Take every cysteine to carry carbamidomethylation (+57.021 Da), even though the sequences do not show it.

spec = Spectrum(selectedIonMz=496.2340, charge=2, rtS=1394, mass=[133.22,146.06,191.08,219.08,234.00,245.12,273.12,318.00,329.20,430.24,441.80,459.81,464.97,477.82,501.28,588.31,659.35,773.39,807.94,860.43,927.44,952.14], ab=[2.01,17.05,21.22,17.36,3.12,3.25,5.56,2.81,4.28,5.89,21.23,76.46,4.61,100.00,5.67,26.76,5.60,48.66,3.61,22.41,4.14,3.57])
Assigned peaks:
- y9, 773.39
- y6, 588.31
- y10, 860.43
- a2, 191.08
- b2, 219.08
- y4, 430.24
- y5, 501.28
- y7, 659.35
- SGGA internal, 273.12
- y3, 329.20
Call: MSGGASATGPR
How sure: 0.99
Error: -1.8 ppm; Bond coverage: 7 of 10; Taxon: Homo sapiens; Order taken from the database: G9-R11

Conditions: The sample material stems from Homo sapiens. Digestion enzyme: trypsin. The data were collected using HCD fragmentation.